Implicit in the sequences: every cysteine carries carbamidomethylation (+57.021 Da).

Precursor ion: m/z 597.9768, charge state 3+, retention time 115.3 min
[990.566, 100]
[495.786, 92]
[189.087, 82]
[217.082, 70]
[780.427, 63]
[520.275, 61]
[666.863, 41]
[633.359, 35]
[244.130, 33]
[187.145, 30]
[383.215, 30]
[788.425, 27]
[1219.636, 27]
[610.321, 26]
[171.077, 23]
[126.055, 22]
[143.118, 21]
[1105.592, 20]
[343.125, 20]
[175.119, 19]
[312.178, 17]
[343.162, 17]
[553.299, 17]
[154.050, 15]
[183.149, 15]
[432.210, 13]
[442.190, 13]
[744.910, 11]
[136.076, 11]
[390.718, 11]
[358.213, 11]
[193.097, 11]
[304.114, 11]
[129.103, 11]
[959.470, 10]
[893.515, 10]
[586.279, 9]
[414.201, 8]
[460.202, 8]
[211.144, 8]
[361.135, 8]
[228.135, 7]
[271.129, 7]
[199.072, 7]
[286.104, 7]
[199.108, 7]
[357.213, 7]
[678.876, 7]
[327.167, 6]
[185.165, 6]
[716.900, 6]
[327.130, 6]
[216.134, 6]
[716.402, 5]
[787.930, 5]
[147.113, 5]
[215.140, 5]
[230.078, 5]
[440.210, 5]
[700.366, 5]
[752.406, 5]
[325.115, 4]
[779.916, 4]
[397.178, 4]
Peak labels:
175.119 y1 +R
312.178 y2 +H
383.215 y3 +A
520.275 y4 +H
633.359 y5 +I
780.427 y6 +F
390.718 y6^2
893.515 y7 +I
990.566 y8 +P
495.786 y8^2
1105.592 y9 +D
553.299 y9^2
1219.636 y10 +N
610.321 y10^2
666.863 y11^2 +I
716.402 y12^2 +V
744.910 y13^2 +G
788.425 y14^2 +S
217.082 b2 +SE
304.114 b3 +S
361.135 b4 +G
460.202 b5 +V
779.916 y14-NH3^2
199.072 b2-H2O
286.104 b3-H2O
343.125 b4-H2O
442.190 b5-H2O
189.087 a2
432.210 a5
183.149 internal-PI-CO
211.144 internal-PI
228.135 internal-IN
230.078 internal-ND
244.130 internal-SGV
327.130 internal-NDP
343.162 internal-IND
357.213 internal-SGVI
358.213 internal-PIF
716.900 y12^2 13C
Hits:
1. SESGVINDPIFIHAHR, 99%
Mods: none; Molecular formula: C79H122N24O24; Calculated monoisotopic mass: 1790.9064 Da; Precursor error: +1.2 ppm; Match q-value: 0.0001; Species: Helicobacter pylori; Stretches of unproven order: S1-E2

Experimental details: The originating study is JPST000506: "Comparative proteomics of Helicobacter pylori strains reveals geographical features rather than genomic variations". Sample details: organism: Helicobacter pylori. The protease used was trypsin.